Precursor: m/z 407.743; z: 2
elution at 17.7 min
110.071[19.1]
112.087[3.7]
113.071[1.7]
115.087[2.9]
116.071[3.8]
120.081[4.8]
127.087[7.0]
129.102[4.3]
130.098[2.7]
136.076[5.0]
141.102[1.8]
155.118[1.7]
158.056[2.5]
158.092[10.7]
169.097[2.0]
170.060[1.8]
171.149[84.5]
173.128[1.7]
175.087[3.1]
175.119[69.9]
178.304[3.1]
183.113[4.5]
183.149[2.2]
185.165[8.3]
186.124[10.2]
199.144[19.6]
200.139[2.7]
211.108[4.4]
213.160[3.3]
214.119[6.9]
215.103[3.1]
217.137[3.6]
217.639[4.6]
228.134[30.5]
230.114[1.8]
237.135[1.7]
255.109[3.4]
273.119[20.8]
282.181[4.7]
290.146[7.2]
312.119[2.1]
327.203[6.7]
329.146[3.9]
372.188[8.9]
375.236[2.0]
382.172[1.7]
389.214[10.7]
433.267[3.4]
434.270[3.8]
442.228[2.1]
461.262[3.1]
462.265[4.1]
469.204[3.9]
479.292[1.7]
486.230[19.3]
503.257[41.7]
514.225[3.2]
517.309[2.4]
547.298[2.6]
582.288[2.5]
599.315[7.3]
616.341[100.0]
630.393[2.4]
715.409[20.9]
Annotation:
175.119: y(1)
290.146: y(2)
389.214: y(3)
503.257: y(4)
616.341: y(5)
715.409: y(6)
199.144: b(2)
158.092: y(1)-NH3
273.119: y(2)-NH3
372.188: y(3)-NH3
486.230: y(4)-NH3
599.315: y(5)-NH3
171.149: a(2)
185.165: internal VL-CO
186.124: internal NV-CO
200.139: internal LN-CO
213.160: internal VL
214.119: internal NV
215.103: internal VD
228.134: internal LN
327.203: internal VLN
329.146: internal NVD
442.228: internal LNVD
112.087: R-NH3 immonium
Sequence: VVLNVDR
Match probability: 99%
Calculated monoisotopic mass: 813.4709 Da | Intensity explained: 78% | Cleavages seen: 6 of 6 | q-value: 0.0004 | Source protein: Basement membrane-specific heparan sulfate proteoglycan core protein-like (O3P69_003489, A0AAW0UHW4) | Organism: Scylla paramamosain | Observed mass: 813.471 Da | Stretches of unproven order: none

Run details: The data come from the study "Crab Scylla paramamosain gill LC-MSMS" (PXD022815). The biological source of the sample is Scylla paramamosain. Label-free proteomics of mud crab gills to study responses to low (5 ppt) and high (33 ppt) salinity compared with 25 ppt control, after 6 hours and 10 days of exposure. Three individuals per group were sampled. The digesting enzyme was trypsin. Instrument: Orbitrap Fusion Lumos; fragmentation: HCD.